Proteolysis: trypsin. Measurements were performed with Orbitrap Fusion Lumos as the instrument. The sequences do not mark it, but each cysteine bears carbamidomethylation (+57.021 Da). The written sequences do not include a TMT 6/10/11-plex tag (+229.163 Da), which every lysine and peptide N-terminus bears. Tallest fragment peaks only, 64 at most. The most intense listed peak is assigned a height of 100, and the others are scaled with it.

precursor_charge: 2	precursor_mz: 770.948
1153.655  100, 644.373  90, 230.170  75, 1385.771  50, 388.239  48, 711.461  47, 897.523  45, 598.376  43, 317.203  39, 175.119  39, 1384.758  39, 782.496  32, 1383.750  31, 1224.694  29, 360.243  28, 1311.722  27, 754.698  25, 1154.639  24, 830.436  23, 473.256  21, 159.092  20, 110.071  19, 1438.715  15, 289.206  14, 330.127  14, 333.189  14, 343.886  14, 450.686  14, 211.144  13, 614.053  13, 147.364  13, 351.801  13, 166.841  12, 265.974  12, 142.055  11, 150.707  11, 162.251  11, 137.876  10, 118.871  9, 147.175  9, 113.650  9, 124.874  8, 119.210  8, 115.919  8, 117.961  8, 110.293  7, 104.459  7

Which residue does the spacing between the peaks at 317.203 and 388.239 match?
The gap amounts to 71.036; the matching residue is alanine (A) at residue mass 71.037.

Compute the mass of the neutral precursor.
(m/z − 1.00728) × 2 = 1539.881 Da.

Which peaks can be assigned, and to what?
- 175.119: y1+
- 644.373: y5+
- 830.436: y7+
- 1153.655: y10+
- 1224.694: y11+
- 317.203: b1+
- 388.239: b2+
- 598.376: b4+
- 711.461: b5+
- 782.496: b6+
- 897.523: b7+
- 289.206: a1+
- 360.243: a2+
- 211.144: internal PL
- 230.170: tag ion

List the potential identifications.
SAPLIADQEVLR
Probability: 0.99
Next best: none found

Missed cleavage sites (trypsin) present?
No.

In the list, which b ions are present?
b1, b2, b4, b5, b6 and b7.